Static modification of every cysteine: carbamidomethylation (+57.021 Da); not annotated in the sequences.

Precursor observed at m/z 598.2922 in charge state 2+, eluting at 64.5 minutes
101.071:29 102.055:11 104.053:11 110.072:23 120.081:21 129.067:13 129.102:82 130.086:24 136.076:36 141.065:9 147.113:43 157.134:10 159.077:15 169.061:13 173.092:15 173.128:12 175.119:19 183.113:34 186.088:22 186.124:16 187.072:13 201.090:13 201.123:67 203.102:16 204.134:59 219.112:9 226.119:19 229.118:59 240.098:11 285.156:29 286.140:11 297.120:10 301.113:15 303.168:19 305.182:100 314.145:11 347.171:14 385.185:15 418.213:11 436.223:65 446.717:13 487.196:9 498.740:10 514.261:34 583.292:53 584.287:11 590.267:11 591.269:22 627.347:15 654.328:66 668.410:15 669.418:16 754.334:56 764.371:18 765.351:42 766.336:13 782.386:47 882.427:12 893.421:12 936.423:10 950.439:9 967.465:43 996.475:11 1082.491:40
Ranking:
1) LN[Deamidated]GQQAFMTGK (99%)
PTMs: deamidation on N2
Formula: C51H82N14O17S
Calculated monoisotopic mass: 1194.5703 Da
Mass error: -0.4 ppm
Cleavages seen: 10 of 10
Precursor neutral mass: 1194.570 Da
Peaks accounted for:
- y1, 147.113
- y2, 204.134
- y3, 305.182
- y4, 436.223
- y5, 583.292
- y6, 654.328
- y7, 782.386
- y9, 967.465
- y10, 1082.491
- b2, 229.118
- b3, 286.140
- y1-H2O, 129.102
- y1-NH3, 130.086
- y2-H2O, 186.124
- y4-H2O, 418.213
- y7-H2O, 764.371
- y8-NH3, 893.421
- y8-H2O²⁺, 446.717
- y9-NH3, 950.439
- a2, 201.123
- internal TG-H2O, 141.065
- internal TG, 159.077
- internal GQ, 186.088
- internal AF, 219.112
- internal N[Deamidated]GQ, 301.113
- internal GQQ, 314.145
- internal QAF, 347.171
- internal GQQA, 385.185
- immonium Q, 101.071
- immonium M, 104.053
- immonium F, 120.081

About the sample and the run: Source species: Dreissena rostriformis bugensis. Experimental condition: material: digestive gland. Cleaved with trypsin. Instrument of acquisition: Q Exactive HF-X.